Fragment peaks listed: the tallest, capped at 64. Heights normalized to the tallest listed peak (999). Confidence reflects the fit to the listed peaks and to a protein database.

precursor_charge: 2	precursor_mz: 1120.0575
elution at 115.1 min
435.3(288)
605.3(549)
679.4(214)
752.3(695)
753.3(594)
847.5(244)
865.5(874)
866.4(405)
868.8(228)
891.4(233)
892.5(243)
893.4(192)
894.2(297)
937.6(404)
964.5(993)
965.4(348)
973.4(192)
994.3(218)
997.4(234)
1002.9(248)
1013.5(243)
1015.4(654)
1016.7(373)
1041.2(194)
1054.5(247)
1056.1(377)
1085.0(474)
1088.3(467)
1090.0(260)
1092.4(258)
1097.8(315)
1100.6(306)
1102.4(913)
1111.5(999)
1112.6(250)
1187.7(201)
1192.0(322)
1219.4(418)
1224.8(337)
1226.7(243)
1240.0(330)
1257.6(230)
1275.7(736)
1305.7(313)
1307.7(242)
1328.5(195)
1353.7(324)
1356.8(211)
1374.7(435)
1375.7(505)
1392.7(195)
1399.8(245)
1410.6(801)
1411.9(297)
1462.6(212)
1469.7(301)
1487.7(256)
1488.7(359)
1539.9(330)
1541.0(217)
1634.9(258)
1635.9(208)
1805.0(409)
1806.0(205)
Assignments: y5+ (435.3), y7+ (605.3), y8+ (752.3), y9+ (865.5), y10+ (964.5), y12+ (1224.8), y13+ (1353.7), y14+ (1410.6), y15+ (1539.9), y17++ (891.4), b10+ (1015.4), b12+ (1275.7), b13+ (1374.7), b14+ (1487.7), b15+ (1634.9), b17+ (1805.0), y9-H2O+ (847.5), y14-H2O+ (1392.7), b10-H2O+ (997.4), b12-H2O+ (1257.6), b13-H2O+ (1356.8), b14-H2O+ (1469.7), y9+ isotope (866.4), y10+ isotope (965.4), y15+ isotope (1541.0), b15+ isotope (1635.9), b17+ isotope (1806.0)
Ranking:
  DASLAIEEGEIFVIM[+15.9949]GLSGSGK [confident, 99%]
Error: -3.8 ppm; Cleavages seen: 10 of 21; From protein: Glycine betaine/proline betaine transport system ATP-binding protein ProV (proV, P14175); Protein positions: 46-67

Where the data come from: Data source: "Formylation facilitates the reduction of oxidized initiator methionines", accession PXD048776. Sample organism: Escherichia coli. Recorded for this sample: method: C18 nanoLC, Orbitrap Fusion Lumos, positive mode, DDA CID. Proteins were cut into peptides with trypsin. Fragmentation method: CID. Fragment tolerance: 0.5 m/z.